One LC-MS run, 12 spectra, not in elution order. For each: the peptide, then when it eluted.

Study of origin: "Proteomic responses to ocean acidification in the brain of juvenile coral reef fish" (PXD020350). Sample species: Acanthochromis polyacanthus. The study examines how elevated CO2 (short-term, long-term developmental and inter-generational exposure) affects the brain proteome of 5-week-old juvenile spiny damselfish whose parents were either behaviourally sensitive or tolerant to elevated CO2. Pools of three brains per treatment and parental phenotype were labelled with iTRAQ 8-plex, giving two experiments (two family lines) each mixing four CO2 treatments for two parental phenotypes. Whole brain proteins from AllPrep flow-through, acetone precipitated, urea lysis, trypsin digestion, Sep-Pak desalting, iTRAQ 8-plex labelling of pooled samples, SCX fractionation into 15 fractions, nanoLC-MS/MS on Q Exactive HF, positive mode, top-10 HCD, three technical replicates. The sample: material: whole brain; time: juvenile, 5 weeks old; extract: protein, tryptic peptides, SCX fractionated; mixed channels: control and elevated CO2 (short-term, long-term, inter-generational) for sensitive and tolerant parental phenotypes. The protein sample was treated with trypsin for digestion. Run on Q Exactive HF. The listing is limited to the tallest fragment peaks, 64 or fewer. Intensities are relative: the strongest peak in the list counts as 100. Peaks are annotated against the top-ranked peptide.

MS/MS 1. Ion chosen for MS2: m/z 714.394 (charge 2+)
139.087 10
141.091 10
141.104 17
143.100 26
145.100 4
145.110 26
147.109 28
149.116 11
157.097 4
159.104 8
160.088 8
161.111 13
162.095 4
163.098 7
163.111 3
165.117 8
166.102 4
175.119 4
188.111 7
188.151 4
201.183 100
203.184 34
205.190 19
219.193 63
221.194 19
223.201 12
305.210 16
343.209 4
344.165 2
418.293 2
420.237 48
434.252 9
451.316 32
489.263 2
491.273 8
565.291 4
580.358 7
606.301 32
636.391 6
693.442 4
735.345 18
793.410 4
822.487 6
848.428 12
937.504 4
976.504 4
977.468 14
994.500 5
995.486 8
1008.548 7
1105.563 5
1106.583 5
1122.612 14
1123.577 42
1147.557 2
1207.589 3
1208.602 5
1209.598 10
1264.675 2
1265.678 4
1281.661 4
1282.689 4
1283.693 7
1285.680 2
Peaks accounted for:
y1 +K(itraq8): 451.316
y2 +E: 580.358
y3 +L: 693.442
y4 +E: 822.487
y5 +D: 937.504
y6 +A: 1008.548
b1 +(itraq8)-D: 420.237
b2 +A: 491.273
b3 +D: 606.301
b4 +E: 735.345
b5 +L: 848.428
b6 +E: 977.468
whole tag: 305.210
Potential peptides:
1) (itraq8)-DADELEK(itraq8) (confidence 99%)
Retention time: 15.1 min

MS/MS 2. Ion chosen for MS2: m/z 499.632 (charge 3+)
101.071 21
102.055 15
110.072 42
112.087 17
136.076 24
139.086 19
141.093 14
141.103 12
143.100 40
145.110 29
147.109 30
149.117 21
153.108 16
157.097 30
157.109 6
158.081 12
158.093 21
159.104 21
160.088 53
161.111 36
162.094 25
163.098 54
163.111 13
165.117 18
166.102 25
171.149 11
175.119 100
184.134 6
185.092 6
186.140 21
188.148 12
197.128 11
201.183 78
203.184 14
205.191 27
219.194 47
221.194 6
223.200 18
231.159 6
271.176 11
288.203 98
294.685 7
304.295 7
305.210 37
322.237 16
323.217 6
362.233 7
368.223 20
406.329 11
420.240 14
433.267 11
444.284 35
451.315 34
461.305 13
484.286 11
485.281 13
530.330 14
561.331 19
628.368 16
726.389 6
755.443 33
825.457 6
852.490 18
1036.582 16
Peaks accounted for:
y1 +R: 175.119
y2 +L: 288.203
y4 +LE: 530.330
y6 +PQ: 755.443
y7 +P: 852.490
y9 +PS: 1036.582
b1^2+ +(itraq8)-R: 231.159
b6^2+: 484.286
y1-H2O: 157.109
y1-NH3: 158.093
y2-NH3: 271.176
b3-NH3: 628.368
immonium Q: 101.071
immonium E: 102.055
immonium R-NH3: 112.087
Potential peptides:
1) (itraq8)-RPSPPQLELR (confidence 99%)
Retention time: 16.8 min

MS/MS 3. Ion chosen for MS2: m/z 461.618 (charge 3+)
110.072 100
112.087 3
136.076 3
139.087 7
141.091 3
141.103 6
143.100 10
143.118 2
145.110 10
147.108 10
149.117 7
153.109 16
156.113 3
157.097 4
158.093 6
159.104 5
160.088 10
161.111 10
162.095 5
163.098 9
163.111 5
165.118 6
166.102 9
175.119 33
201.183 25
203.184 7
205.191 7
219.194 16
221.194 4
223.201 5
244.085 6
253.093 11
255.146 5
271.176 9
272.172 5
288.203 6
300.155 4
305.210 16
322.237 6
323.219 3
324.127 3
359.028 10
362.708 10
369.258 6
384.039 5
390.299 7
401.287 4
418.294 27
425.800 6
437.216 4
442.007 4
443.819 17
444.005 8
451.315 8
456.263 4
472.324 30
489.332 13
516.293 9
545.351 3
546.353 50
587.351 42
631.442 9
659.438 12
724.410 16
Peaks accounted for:
y1 +R: 175.119
y2 +L: 288.203
y3 +I: 401.287
y4 +A: 472.324
y5 +D: 587.351
y6 +H: 724.410
y6^2+: 362.708
b1 +(itraq8)-L: 418.294
b2 +A: 489.332
b3 +G: 546.353
b4 +I: 659.438
b6^2+ +HD: 456.263
y1-NH3: 158.093
y2-NH3: 271.176
a1: 390.299
a4: 631.442
int. HD: 253.093
int. DAI: 300.155
int. HDA: 324.127
int. IHDA: 437.216
immonium H: 110.072
immonium R-NH3: 112.087
whole tag: 305.210
Potential peptides:
1) (itraq8)-LAGIHDAILR (confidence 99%)
Retention time: 23.7 min

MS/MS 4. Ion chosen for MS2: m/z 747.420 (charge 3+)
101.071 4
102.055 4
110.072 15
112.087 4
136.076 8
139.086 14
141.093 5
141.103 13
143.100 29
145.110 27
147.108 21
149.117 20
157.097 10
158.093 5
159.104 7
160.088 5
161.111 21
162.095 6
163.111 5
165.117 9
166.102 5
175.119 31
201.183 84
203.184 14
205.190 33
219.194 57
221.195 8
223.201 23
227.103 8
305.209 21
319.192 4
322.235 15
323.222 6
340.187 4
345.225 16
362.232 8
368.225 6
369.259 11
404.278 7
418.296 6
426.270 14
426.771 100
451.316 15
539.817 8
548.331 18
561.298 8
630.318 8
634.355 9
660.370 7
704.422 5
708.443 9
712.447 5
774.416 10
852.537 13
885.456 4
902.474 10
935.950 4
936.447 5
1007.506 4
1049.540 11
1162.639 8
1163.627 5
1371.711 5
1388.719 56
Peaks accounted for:
y1 +R: 175.119
y3 +GL: 345.225
y5 +SE: 561.298
y6 +V: 660.370
y7 +N: 774.416
y8 +Q: 902.474
y9 +F: 1049.540
y10 +L: 1162.639
y12 +PE: 1388.719
b1^2+ +(itraq8)-K(itraq8): 369.259
b2 +D: 852.537
b2^2+: 426.771
b4^2+ +PE: 539.817
y1-NH3: 158.093
y8-NH3: 885.456
y12-NH3: 1371.711
int. PEL: 340.187
immonium Q: 101.071
immonium E: 102.055
immonium R-NH3: 112.087
Potential peptides:
1) (itraq8)-K(itraq8)DPELFQNVSEGLR (confidence 99%)
Retention time: 24.4 min

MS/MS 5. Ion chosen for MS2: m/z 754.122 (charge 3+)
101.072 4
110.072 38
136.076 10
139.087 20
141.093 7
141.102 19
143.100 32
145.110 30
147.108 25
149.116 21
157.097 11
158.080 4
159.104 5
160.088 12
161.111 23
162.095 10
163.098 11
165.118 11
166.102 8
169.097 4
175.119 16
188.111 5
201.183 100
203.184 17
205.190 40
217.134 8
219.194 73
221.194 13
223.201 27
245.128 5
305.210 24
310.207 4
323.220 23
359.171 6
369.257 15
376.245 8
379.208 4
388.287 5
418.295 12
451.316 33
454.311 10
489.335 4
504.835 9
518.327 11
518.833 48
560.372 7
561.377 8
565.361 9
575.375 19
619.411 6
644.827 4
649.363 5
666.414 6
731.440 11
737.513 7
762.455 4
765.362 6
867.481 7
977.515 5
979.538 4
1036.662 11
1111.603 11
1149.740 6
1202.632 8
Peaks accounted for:
y1 +K(itraq8): 451.316
y2 +N: 565.361
y3 +T: 666.414
y5 +NS: 867.481
y7 +PF: 1111.603
b1 +(itraq8)-K(itraq8): 737.513
b1^2+: 369.257
b3^2+ +VA: 454.311
b4 +E: 1036.662
b4^2+: 518.833
b5 +I: 1149.740
b5^2+: 575.375
whole tag: 305.210
Potential peptides:
1) (itraq8)-K(itraq8)VAEIPFNSTNK(itraq8) (confidence 99%)
Retention time: 19.9 min

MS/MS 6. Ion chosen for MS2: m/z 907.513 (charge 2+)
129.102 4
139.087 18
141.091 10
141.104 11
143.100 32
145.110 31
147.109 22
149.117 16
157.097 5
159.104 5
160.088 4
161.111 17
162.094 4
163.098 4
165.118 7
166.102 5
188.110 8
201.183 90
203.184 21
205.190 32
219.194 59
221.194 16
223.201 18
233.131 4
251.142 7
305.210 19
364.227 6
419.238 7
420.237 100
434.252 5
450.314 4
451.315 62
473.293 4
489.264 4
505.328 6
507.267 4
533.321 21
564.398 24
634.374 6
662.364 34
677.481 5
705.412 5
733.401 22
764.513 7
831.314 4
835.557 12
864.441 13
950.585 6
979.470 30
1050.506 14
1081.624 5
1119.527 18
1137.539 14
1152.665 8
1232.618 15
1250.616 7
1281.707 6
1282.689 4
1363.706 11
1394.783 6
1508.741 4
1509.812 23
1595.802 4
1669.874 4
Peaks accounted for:
y1 +K(itraq8): 451.315
y2 +L: 564.398
y3 +I: 677.481
y4 +S: 764.513
y5 +A: 835.557
y6 +D: 950.585
y7 +M: 1081.624
y8 +A: 1152.665
y9 +E: 1281.707
y10 +I: 1394.783
b1 +(itraq8)-D: 420.237
b2 +I: 533.321
b3 +E: 662.364
b4 +A: 733.401
b5 +M: 864.441
b6 +D: 979.470
b7 +A: 1050.506
b8 +S: 1137.539
b9 +I: 1250.616
b10 +L: 1363.706
b8-H2O: 1119.527
b9-H2O: 1232.618
a2: 505.328
a3: 634.374
whole tag: 305.210
Potential peptides:
1) (itraq8)-DIEAMDASILK(itraq8) (confidence 99%)
Retention time: 29.1 min

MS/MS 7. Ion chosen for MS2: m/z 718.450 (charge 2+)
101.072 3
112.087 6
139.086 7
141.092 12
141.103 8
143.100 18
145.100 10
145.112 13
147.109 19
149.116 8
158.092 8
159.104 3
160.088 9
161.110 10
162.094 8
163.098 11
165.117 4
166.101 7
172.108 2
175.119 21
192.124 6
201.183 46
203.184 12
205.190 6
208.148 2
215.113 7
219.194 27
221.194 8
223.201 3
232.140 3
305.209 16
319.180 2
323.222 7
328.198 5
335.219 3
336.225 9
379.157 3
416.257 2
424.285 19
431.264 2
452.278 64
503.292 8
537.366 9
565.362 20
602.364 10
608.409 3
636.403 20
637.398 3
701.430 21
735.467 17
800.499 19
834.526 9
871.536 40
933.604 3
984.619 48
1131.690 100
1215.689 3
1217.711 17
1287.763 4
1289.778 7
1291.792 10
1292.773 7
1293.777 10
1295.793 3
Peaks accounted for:
y1 +R: 175.119
y2 +G: 232.140
y4 +AL: 416.257
y5 +S: 503.292
y6 +V: 602.364
y7 +V: 701.430
y8 +V: 800.499
y9 +A: 871.536
y10 +L: 984.619
b1 +(itraq8)-F: 452.278
b2 +L: 565.362
b3 +A: 636.403
b4 +V: 735.467
b5 +V: 834.526
b6 +V: 933.604
y1-NH3: 158.092
y2-NH3: 215.113
y3-NH3: 328.198
a1: 424.285
a2: 537.366
a3: 608.409
immonium R-NH3: 112.087
Potential peptides:
1) (itraq8)-FLAVVVSALGR (confidence 99%)
Retention time: 45.7 min

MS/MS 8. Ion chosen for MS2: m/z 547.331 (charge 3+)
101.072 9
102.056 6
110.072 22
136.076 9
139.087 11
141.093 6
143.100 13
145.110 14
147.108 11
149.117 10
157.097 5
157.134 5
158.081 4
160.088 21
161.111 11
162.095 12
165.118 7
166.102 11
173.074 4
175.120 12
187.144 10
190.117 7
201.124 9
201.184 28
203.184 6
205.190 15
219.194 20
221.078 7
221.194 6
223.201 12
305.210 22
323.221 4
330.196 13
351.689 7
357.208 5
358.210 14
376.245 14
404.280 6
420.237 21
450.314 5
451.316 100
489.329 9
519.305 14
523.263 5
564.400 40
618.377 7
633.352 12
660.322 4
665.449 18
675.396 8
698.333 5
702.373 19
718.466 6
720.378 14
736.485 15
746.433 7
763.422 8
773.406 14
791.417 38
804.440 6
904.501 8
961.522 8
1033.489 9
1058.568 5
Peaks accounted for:
y1 +K(itraq8): 451.316
y2 +I: 564.400
y3 +T: 665.449
y4 +A: 736.485
b1 +(itraq8)-D: 420.237
b2 +V: 519.305
b3 +N: 633.352
b4 +S: 720.378
b5 +A: 791.417
b6 +I: 904.501
y4-H2O: 718.466
b4-H2O: 702.373
b5-H2O: 773.406
b8-H2O: 1058.568
a5: 763.422
whole tag: 305.210
Potential peptides:
1) (itraq8)-DVNSAIATIK(itraq8) (confidence 99%)
Likely co-fragmented peptide: (itraq8)-AIEGATNIIK(itraq8) (3+), giving b2 489.329, b3 618.377, b4 675.396, b5 746.433, b7 961.522
Retention time: 22.7 min

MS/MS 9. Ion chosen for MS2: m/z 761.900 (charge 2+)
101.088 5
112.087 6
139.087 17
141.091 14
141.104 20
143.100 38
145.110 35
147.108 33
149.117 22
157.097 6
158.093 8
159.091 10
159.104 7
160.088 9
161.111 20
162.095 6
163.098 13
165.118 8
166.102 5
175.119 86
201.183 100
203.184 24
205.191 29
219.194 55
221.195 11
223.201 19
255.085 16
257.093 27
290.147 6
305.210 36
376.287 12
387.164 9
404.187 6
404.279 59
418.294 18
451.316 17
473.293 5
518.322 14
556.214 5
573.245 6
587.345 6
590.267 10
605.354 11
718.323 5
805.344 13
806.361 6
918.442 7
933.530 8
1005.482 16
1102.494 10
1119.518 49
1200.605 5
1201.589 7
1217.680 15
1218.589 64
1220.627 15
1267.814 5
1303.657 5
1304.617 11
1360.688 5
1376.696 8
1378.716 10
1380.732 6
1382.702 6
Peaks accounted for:
y1 +R: 175.119
y2 +D: 290.147
y3 +N: 404.187
y4 +W: 590.267
y5 +Q: 718.323
y6 +S: 805.344
y7 +L: 918.442
y8 +S: 1005.482
y9 +N: 1119.518
b1 +(itraq8)-V: 404.279
b2 +N: 518.322
b3 +S: 605.354
b6 +LSQ: 933.530
y1-NH3: 158.093
y3-NH3: 387.164
y4-NH3: 573.245
y9-NH3: 1102.494
b3-H2O: 587.345
a1: 376.287
immonium R-NH3: 112.087
immonium W: 159.091
whole tag: 305.210
Potential peptides:
1) (itraq8)-VNSLSQWNDR (confidence 99%)
Retention time: 22.1 min

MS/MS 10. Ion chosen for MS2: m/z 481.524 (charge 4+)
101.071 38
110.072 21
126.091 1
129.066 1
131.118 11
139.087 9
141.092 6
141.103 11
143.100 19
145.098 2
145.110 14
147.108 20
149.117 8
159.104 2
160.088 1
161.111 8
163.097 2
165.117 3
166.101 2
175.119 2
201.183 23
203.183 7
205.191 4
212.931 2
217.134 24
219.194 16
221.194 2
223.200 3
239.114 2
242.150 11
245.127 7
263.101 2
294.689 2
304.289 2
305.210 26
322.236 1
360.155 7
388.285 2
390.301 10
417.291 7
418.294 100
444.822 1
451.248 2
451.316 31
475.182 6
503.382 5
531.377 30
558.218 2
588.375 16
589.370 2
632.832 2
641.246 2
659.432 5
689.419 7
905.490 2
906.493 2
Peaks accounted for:
y1 +K(itraq8): 451.316
y2 +H: 588.375
y2^2+: 294.689
y3 +T: 689.419
y5 +DT: 905.490
y8^2+ +PFD: 632.832
b1 +(itraq8)-I: 418.294
b2 +L: 531.377
b3 +Q: 659.432
a1: 390.301
a2: 503.382
int. PF-CO: 217.134
int. TH: 239.114
int. LQ: 242.150
int. PF: 245.127
int. FD: 263.101
int. PFD: 360.155
int. PFDD: 475.182
immonium Q: 101.071
immonium H: 110.072
whole tag: 305.210
y5 M+1: 906.493
Potential peptides:
1) (itraq8)-ILQPFDDTTHK(itraq8) (confidence 99%)
Retention time: 23.9 min

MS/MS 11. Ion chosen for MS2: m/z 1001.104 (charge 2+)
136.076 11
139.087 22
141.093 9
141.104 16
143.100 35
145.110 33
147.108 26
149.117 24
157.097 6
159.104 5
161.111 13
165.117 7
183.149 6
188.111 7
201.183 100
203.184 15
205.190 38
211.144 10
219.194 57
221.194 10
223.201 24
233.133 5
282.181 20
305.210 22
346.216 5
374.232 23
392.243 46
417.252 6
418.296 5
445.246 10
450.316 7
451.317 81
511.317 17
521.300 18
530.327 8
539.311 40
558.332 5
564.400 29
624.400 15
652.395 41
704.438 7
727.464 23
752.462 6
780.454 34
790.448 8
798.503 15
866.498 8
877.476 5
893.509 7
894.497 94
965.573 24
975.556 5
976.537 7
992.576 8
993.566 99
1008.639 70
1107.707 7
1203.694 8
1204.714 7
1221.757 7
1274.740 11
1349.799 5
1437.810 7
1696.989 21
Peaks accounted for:
y1 +K(itraq8): 451.317
y2 +L: 564.400
y3 +Y: 727.464
y4 +A: 798.503
y6 +PL: 1008.639
y7 +V: 1107.707
y8 +N: 1221.757
y9 +Q: 1349.799
b1 +(itraq8)-S: 392.243
b2 +F: 539.311
b3 +L: 652.395
b4 +Q: 780.454
b5 +N: 894.497
b6 +V: 993.566
b8 +PL: 1203.694
b9 +A: 1274.740
b10 +Y: 1437.810
y8-NH3: 1204.714
b2-H2O: 521.300
b5-NH3: 877.476
b6-H2O: 975.556
b6-NH3: 976.537
a2: 511.317
a3: 624.400
a4: 752.462
a5: 866.498
a6: 965.573
int. PL-CO: 183.149
int. PL: 211.144
int. PLA: 282.181
int. PLAY: 445.246
int. PLAYL: 558.332
immonium Y: 136.076
whole tag: 305.210
Potential peptides:
1) (itraq8)-SFLQNVPLAYLK(itraq8) (confidence 99%)
Retention time: 36.0 min

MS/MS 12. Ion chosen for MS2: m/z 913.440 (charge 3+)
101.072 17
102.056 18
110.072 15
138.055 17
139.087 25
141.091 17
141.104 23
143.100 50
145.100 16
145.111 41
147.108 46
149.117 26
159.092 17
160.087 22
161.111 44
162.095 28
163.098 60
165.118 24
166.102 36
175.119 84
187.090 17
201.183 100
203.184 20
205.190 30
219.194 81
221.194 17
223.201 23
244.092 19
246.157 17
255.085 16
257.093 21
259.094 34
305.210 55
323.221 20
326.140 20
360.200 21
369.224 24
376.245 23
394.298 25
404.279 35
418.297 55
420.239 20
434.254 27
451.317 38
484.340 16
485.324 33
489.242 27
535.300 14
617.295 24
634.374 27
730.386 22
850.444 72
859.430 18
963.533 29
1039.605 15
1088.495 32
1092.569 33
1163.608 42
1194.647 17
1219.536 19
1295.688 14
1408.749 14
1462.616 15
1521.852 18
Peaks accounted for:
y1 +R: 175.119
y2 +A: 246.157
y3 +N: 360.200
y4 +E: 489.242
y5 +Q: 617.295
y6 +L: 730.386
y7 +E: 859.430
y9 +ND: 1088.495
y10 +M: 1219.536
y12 +NE: 1462.616
b1 +(itraq8)-E: 434.254
b2 +T: 535.300
b3 +V: 634.374
b5 +TD: 850.444
b6 +L: 963.533
b7 +E: 1092.569
b8 +A: 1163.608
immonium Q: 101.072
immonium E: 102.056
whole tag: 305.210
Potential peptides:
1) (itraq8)-ETVTDLEAINEMNDELQENAR (confidence 99%)
Retention time: 34.7 min